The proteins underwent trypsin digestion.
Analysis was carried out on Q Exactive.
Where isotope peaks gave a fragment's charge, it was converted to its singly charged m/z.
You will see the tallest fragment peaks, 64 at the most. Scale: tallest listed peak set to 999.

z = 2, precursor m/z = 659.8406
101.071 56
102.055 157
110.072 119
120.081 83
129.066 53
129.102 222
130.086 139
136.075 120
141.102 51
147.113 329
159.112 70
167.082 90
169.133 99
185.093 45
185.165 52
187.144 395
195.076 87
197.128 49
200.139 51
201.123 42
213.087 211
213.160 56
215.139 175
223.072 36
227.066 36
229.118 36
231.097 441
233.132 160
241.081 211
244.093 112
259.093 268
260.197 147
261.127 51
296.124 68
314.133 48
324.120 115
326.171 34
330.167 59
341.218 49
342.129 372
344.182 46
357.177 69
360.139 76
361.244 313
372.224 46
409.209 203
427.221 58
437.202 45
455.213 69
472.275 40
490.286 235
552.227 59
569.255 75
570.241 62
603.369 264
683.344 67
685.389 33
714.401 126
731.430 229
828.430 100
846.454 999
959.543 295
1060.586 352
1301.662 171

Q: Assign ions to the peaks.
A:
147.11 → y1 +K
260.20 → y2 +L
361.24 → y3 +T
490.29 → y4 +E
603.37 → y5 +L
731.43 → y6 +Q
846.45 → y7 +D
959.54 → y8 +L
1060.59 → y9 +T
259.09 → b2 +EE
360.14 → b3 +T
129.10 → y1-H2O
130.09 → y1-NH3
472.28 → y4-H2O
714.40 → y6-NH3
241.08 → b2-H2O
342.13 → b3-H2O
455.21 → b4-H2O
570.24 → b5-H2O
102.06 → a1
231.10 → a2
187.14 → int. TL-CO
197.13 → int. TL-H2O
201.12 → int. LD-CO
215.14 → int. TL
229.12 → int. LD
244.09 → int. DQ
326.17 → int. ETL-H2O
330.17 → int. TLD
344.18 → int. ETL
357.18 → int. LDQ
101.07 → imm Q

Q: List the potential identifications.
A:
* EETLDQLETLK | 99%